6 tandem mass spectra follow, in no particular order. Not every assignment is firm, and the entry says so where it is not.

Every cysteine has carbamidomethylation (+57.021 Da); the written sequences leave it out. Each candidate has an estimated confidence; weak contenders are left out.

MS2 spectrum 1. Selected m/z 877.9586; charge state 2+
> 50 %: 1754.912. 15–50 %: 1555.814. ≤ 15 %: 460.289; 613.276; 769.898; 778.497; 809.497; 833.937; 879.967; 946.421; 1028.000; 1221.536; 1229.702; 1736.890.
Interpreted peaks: 460.29 = y4+; 809.50 = y7+; 1229.70 = y11+; 1555.81 = y14+; 946.42 = b9+; 769.90 = y14-NH3++; 833.94 = y15-NH3++; 1754.91 = prec+
Proposed peptide: AQPNDSSFVHLVTALR
Estimated probability: 0.90
Alternatives: none

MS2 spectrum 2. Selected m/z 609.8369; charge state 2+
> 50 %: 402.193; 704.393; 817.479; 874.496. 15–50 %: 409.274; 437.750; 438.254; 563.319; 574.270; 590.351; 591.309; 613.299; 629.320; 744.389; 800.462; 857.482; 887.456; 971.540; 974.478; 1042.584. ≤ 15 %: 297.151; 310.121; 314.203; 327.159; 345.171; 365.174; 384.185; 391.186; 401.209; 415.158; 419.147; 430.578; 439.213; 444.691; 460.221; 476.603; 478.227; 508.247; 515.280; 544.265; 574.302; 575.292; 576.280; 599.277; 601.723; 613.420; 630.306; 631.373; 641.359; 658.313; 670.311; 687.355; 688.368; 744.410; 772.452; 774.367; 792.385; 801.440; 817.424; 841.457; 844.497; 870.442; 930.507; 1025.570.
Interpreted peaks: 345.17 = y4+; 402.19 = y5+; 515.28 = y6+; 629.32 = y7+; 792.39 = y8+; 314.20 = b3+; 590.35 = b5+; 704.39 = b6+; 817.48 = b7+; 874.50 = b8+; 971.54 = b9+; 1042.58 = b10+; 327.16 = y4-H2O+; 384.19 = y5-H2O+; 774.37 = y8-H2O+; 887.46 = y9-H2O+; 974.48 = y10-H2O+; 409.27 = b4-H2O+; 687.36 = b6-NH3+; 800.46 = b7-NH3+; 857.48 = b8-NH3+; 1025.57 = b10-NH3+; 297.15 = internal GPAA; 478.23 = internal SLYN
Proposed peptide: IISLYNIGPAAS
Estimated probability: 0.99
Alternatives: none

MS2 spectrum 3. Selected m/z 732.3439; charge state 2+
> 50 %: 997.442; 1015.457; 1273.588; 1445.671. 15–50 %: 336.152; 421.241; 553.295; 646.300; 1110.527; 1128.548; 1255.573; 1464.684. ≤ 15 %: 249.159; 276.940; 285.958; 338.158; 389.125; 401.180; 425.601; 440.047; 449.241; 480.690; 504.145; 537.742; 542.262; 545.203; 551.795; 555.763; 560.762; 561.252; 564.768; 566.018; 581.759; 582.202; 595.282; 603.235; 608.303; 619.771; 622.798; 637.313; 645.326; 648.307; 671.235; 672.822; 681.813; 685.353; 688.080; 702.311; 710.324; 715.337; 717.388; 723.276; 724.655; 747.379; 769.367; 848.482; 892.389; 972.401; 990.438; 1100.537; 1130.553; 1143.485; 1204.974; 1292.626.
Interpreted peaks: none
Proposed peptide: unidentified

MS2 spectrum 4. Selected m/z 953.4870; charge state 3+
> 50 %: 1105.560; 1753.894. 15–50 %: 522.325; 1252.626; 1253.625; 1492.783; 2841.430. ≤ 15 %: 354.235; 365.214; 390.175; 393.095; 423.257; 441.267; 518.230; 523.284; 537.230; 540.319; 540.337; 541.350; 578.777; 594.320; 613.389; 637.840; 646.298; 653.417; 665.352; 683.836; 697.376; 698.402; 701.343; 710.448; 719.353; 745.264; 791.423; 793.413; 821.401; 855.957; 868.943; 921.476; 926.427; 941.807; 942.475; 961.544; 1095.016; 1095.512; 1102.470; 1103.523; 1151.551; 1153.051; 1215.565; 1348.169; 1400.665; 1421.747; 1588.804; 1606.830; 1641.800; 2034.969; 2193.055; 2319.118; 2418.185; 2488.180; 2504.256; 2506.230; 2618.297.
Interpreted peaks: 365.21 = y3+; 523.28 = y5+; 594.32 = y6+; 665.35 = y7+; 793.41 = y8+; 921.48 = y9+; 1105.56 = y11+; 1252.63 = y12+; 683.84 = y13++; 719.35 = y14++; 1641.80 = y16+; 821.40 = y16++; 2034.97 = y20+; 1103.52 = y22++; 2319.12 = y23+; 2418.19 = y24+; 2618.30 = y26+; 354.24 = b3+; 441.27 = b4+; 540.34 = b5+; 653.42 = b6+; 710.45 = b7+; 961.54 = b9+; 637.84 = b13++; 1421.75 = b14+; 1492.78 = b15+; 1606.83 = b16+; 1753.89 = b17+; 1095.02 = y22-NH3++; 1151.55 = y23-NH3++; 2488.18 = y25-NH3+; 423.26 = b4-H2O+; 522.33 = b5-H2O+; 1588.80 = b16-H2O+; 868.94 = b17-NH3++; 1348.17 = b27-NH3++; 390.18 = internal GFAN; 1095.51 = y22-NH3++ 13C; 1253.63 = y12+ 13C
Proposed peptide: [Formyl]-VLLSVLGNHQGAGFANFPSQQAASAFAK
Estimated probability: 0.85
Alternatives: another sequence or form - 0.15

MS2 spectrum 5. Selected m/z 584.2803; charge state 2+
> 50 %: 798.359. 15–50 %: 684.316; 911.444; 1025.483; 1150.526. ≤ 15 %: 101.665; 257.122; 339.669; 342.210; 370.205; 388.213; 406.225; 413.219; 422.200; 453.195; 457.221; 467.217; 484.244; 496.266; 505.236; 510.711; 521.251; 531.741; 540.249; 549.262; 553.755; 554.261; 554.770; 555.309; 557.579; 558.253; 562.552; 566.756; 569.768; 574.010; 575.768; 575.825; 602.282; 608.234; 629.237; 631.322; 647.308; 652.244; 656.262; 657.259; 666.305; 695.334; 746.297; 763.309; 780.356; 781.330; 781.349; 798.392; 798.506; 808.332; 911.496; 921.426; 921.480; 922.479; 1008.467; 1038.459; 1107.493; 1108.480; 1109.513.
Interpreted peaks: 406.23 = y4+; 521.25 = y5+; 684.32 = y6+; 798.36 = y7+; 911.44 = y8+; 1025.48 = y9+; 257.12 = b3+; 370.21 = b4+; 484.24 = b5+; 647.31 = b6+; 388.21 = y4-H2O+; 666.31 = y6-H2O+; 780.36 = y7-H2O+; 781.33 = y7-NH3+; 1008.47 = y9-NH3+; 540.25 = y10-NH3++; 467.22 = b5-NH3+; 342.21 = a4+; 575.77 = prec-NH3++; 505.24 = internal NINY
Proposed peptide: AANINYDTGTK
Estimated probability: 0.99
Alternatives: none

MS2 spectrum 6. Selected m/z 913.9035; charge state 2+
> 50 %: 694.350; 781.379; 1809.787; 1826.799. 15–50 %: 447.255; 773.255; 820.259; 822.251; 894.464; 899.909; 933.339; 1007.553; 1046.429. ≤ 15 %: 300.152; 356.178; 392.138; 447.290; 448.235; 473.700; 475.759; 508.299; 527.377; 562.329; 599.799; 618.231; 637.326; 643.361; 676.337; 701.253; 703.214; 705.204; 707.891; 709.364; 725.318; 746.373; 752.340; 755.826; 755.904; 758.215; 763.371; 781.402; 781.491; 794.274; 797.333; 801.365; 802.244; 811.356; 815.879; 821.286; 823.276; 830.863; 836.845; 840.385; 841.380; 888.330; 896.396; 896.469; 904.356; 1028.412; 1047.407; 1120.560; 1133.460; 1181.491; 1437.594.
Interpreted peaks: none
Proposed peptide: none found

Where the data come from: Digestion was done with trypsin. MS instrument: timsTOF Pro | fragmentation: CID.